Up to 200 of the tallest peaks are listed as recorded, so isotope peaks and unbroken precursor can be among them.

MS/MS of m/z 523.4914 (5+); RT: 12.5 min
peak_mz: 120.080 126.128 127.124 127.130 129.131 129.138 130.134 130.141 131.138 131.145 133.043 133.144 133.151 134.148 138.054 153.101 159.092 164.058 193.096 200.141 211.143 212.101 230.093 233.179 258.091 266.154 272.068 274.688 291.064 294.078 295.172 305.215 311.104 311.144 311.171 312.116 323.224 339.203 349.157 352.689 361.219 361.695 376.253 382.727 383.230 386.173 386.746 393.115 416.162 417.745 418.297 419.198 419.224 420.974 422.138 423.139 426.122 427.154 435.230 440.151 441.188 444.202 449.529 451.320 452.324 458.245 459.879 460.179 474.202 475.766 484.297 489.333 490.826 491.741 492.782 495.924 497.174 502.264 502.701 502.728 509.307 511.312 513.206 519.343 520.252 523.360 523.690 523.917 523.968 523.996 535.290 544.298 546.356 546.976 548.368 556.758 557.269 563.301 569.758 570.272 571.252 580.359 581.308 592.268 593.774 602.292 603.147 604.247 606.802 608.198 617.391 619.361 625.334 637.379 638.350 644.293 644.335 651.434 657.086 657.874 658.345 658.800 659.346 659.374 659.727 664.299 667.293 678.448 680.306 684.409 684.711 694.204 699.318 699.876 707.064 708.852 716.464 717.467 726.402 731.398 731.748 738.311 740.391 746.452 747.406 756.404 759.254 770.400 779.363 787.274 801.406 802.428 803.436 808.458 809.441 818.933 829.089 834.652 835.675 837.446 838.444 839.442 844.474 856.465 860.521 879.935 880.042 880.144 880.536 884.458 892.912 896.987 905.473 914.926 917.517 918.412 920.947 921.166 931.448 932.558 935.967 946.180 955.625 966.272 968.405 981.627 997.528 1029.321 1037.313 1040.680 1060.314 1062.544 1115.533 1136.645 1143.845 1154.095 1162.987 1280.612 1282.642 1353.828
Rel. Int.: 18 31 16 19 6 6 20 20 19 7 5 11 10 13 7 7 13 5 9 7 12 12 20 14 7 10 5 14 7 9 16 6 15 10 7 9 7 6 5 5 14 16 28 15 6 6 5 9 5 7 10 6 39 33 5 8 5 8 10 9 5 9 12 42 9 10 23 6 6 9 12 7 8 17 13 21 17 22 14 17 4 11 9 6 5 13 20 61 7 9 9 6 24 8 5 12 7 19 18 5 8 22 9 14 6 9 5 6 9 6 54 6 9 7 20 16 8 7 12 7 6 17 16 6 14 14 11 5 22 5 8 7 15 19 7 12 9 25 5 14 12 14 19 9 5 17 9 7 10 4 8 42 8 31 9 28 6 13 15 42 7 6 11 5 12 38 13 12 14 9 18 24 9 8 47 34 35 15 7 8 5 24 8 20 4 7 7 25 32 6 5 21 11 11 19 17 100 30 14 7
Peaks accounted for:
y1	451.320
y2	580.359
y3	740.391
y4	837.446
y4(2+)	419.224
y5(2+)	475.766
b1	376.253
b2	489.333
b3	546.356
b4	617.391
b5	716.464
y3-H2O(2+)	361.695
y10-NH3(2+)	779.363
imm. C(cam)	133.043
tag ion	305.215
reporter ion	126.128
reporter ion	127.124
reporter ion	127.130
reporter ion	129.131
reporter ion	129.138
reporter ion	130.134
reporter ion	130.141
reporter ion	131.138
reporter ion	131.145
reporter ion	133.144
reporter ion	133.151
reporter ion	134.148
y1 M+1	452.324
y4 M+1	838.444
y4 M+2	839.442
Potential peptides:
- [TMTpro]-AIGAVPLIQGEYM[Oxidation]IPC[Carbamidomethyl]EK[TMTpro] (90%)
Formula: C105[13C]14H195N23[15N]4O33S2; Calculated monoisotopic mass: 2612.4203 Da; Explained intensity: 20%; Bond coverage: 10 of 17; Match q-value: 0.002; Organism: Homo sapiens; Observed mass: 2612.421 Da; Residues the ladder does not order: P6-M13

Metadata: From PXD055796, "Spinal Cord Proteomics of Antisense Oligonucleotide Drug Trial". The sample was taken from Homo sapiens. The sample: run type: fraction series; material: spinal cord tissue; extract: high-pH reversed-phase peptide fraction; fraction: 06. For digestion, trypsin was used. The fragmentation method was HCD, and the measurements were made on Orbitrap Astral.